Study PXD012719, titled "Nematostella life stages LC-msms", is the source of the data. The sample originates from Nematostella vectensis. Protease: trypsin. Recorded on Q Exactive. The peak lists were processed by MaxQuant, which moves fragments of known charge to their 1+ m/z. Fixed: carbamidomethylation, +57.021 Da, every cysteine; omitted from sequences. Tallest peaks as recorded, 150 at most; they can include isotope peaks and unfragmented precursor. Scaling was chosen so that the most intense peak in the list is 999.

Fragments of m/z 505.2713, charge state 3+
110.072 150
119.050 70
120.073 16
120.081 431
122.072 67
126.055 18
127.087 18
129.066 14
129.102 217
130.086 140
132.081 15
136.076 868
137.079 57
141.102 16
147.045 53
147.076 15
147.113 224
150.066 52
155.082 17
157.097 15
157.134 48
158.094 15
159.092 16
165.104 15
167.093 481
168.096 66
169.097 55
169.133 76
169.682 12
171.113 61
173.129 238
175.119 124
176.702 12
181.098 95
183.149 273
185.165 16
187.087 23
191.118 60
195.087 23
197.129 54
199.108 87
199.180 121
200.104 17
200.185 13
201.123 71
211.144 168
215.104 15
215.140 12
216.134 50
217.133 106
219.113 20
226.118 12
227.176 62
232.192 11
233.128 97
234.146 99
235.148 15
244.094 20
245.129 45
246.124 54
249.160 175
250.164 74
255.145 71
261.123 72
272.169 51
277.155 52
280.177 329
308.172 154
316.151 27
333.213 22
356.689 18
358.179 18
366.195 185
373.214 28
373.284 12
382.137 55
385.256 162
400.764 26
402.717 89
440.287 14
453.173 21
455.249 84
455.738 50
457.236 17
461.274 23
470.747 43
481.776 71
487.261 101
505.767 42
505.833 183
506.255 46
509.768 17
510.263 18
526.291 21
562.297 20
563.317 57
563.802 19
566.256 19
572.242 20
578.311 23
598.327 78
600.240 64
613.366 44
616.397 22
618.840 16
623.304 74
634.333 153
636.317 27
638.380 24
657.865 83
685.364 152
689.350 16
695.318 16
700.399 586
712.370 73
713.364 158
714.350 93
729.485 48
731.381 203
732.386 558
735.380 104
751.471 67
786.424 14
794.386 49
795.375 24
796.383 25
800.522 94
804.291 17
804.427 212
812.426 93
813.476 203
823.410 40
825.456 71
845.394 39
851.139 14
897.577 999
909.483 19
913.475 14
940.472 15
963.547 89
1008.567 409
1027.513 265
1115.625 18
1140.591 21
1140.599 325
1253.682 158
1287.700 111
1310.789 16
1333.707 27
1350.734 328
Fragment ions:
147.113	y1
234.146	y2
333.213	y3
461.274	y4
598.327	y5
712.370	y6
356.689	y6++
825.456	y7
940.472	y8
470.747	y8++
1027.513	y9
1140.599	y10
1253.682	y11
1350.734	y12
261.123	b2
689.350	b6
129.102	y1-H2O
130.086	y1-NH3
216.134	y2-H2O
562.297	y10-NH3++
618.840	y11-NH3++
1333.707	y12-NH3
233.128	a2
316.151	LSD internal
526.291	PLLSD internal
110.072	Imm-H
136.076	Imm-Y
137.079	Imm-Y isotope
235.148	y2 isotope
Sequence: YPLLSDINHQVSK [0.99]
Modifications: none
Calculated mass: 1512.7936 Da
Precursor error: -1.0 ppm
Explained intensity: 25%
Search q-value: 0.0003
Residues whose order the peaks leave open: none